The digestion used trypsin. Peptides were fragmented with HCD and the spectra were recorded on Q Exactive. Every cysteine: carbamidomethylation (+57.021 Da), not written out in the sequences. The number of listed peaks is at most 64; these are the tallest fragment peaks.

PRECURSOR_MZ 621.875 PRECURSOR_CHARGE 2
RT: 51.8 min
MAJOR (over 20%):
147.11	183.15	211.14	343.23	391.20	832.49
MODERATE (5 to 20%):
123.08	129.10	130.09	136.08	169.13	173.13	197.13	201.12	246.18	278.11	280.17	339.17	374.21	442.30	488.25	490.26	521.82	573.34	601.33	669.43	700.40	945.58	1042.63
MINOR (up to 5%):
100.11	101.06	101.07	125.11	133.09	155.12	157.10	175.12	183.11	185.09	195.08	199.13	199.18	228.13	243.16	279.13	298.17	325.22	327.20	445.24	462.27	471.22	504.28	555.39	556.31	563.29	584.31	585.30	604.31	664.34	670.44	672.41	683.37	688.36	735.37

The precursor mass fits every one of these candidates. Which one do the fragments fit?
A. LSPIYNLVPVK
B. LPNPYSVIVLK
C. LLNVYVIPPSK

Choose A, LSPIYNLVPVK. Counting the matched b and y ions gives 13 for A, 3 for B and 1 for C.

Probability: 99%
Peak identities:
129.10	y1-H2O
130.09	y1-NH3
136.08	imm Y
147.11	y1
157.10	int(SP-CO)
169.13	int(VP-CO)
173.13	a2
183.11	b2-H2O
183.15	int(PI-CO)
185.09	int(SP)
197.13	int(VP)
201.12	b2
211.14	int(PI)
228.13	int(NL)
246.18	y2
278.11	int(YN)
280.17	b3-H2O
298.17	b3
325.22	y3-H2O
327.20	int(NLV)
343.23	y3
374.21	int(PIY)
391.20	int(IYN)
442.30	y4
488.25	int(PIYN)
490.26	int(YNLV)
504.28	int(IYNL)
521.82	y9^2
555.39	y5
556.31	b5-H2O
601.33	int(PIYNL)
669.43	y6
688.36	b6
700.40	int(PIYNLV)
832.49	y7
945.58	y8
1042.63	y9